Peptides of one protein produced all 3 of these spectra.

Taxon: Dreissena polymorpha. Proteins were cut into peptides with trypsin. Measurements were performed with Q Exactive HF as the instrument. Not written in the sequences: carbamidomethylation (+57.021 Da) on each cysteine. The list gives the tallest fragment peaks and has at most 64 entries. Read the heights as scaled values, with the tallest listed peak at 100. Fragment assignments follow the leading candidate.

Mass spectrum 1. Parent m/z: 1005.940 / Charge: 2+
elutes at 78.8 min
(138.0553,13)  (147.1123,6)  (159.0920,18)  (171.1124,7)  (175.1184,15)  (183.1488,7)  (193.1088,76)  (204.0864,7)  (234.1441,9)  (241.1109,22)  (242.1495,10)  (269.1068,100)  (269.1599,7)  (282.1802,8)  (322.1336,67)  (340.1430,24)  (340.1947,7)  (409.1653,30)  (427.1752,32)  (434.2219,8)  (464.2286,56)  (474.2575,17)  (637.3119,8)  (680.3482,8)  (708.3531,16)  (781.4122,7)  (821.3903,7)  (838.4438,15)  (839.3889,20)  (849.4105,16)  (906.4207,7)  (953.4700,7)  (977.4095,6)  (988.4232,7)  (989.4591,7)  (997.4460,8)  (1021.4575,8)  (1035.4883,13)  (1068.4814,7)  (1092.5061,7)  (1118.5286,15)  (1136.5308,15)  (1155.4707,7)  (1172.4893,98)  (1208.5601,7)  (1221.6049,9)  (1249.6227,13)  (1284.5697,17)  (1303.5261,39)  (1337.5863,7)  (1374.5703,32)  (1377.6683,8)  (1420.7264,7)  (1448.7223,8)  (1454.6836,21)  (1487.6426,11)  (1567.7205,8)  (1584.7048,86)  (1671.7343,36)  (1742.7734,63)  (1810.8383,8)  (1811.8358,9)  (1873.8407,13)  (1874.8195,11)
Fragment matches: y1 175.1184, y4 464.2286, y10 1172.4893, y11 1303.5261, y12 1374.5703, y13 1487.6426, y14 1584.7048, y15 1671.7343, y16 1742.7734, b2 269.1068, b3 340.1430, b4 427.1752, b6 637.3119, b7 708.3531, b8 839.3889, y10-NH3 1155.4707, b3-H2O 322.1336, b4-H2O 409.1653, a2 241.1109, internal PLA 282.1802
Ranking:
1) HMASPLAMPSMMFDSMAR	0.99
Further peaks fit a co-eluting peptide: FRDSITEWTIQAIGISEDDGPHIAESK (3+), giving y1 147.1123, y2 234.1441, y4 434.2219, y8 838.4438, b7 849.4105, y9 953.4700, b8 1035.4883, b9 1136.5308, b10 1249.6227, y12 1284.5697, b12 1448.7223, y14 1454.6836

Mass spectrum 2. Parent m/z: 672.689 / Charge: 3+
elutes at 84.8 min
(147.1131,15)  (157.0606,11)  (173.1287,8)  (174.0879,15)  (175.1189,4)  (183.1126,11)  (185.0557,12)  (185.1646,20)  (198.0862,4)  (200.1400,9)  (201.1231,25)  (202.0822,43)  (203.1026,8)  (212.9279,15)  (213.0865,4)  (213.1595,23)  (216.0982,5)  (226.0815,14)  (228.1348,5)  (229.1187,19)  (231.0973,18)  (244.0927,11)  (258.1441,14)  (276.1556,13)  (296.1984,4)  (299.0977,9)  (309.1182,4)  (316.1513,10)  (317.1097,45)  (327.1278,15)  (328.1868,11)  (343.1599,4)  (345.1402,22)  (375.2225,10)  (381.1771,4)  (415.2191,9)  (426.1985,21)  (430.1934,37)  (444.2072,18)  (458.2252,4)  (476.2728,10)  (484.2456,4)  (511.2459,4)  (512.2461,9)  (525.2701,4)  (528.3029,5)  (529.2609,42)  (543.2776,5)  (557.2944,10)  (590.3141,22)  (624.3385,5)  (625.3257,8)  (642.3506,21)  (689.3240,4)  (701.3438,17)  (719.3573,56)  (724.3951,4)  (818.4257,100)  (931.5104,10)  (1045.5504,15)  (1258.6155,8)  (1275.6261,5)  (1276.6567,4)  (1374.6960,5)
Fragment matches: y1 147.1131, y2 276.1556, y3 375.2225, y4 476.2728, y5 590.3141, y6 719.3573, y7 818.4257, y8 931.5104, y9 1045.5504, b2 202.0822, b3 317.1097, b4 430.1934, b5 529.2609, b6 642.3506, y2-H2O 258.1441, y6-H2O 701.3438, y11-NH3 1258.6155, b2-NH3 185.0557, b3-H2O 299.0977, b5-H2O 511.2459, b6-H2O 624.3385, b6-NH3 625.3257, b7-NH3 724.3951, a2 174.0879, internal VT-CO 173.1287, internal VT-H2O 183.1126, internal IV-CO 185.1646, internal NT-H2O 198.0862, internal NI-CO 200.1400, internal VT 201.1231, internal TE-CO 203.1026, internal TE-H2O 213.0865, internal IV 213.1595, internal NT 216.0982, internal EN-H2O 226.0815, internal NI 228.1348, internal DI 229.1187, internal TE 231.0973, internal EN 244.0927, internal SDI 316.1513, internal TEN-H2O 327.1278, internal DIV 328.1868, internal VEN 343.1599, internal TEN 345.1402, internal SDIV 415.2191, internal VTEN 444.2072, internal TENI 458.2252
Ranking:
1) NSDIVIVTENIVENTVEK	0.99

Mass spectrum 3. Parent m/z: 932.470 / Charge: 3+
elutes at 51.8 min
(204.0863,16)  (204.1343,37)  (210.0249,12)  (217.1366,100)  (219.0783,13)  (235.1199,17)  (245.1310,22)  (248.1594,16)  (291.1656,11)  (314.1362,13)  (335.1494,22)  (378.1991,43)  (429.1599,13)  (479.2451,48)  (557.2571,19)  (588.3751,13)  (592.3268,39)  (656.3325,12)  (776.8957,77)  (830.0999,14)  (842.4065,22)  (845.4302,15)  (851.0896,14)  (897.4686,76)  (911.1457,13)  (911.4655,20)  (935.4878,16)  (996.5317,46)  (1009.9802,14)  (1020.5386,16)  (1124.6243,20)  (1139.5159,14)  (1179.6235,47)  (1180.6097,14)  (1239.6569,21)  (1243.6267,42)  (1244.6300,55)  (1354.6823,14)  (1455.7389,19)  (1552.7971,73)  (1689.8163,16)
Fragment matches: y2 204.1343, y3 291.1656, y4 378.1991, y5 479.2451, y6 592.3268, y9 897.4686, y10 996.5317, y11 1124.6243, y12 1239.6569, y13 1354.6823, y14 1455.7389, y15 1552.7971, y15^2 776.8957, y16 1689.8163, y16^2 845.4302, y24^3 851.0896, b2 245.1310, b11 1243.6267, b11-CH4SO 1179.6235, b23-NH3^2 1244.6300, a2 217.1366, internal MS 219.0783, internal HP 235.1199, internal PTD 314.1362, internal PTDD 429.1599, internal PTDDK 557.2571
Ranking:
1) IMSGSM[Oxidation]KLEIHPTDDKVGTFITSSGK	0.95

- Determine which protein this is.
  Uncharacterized protein (DPMN_117771, A0A9D4JPL9).

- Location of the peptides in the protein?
  NSDIVIVTENIVENTVEK (520-537), HMASPLAMPSMMFDSMAR (630-647), IMSGSMKLEIHPTDDKVGTFITSSGK (839-864).

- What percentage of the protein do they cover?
  The protein has 884 residues and they cover 62 of them (7%).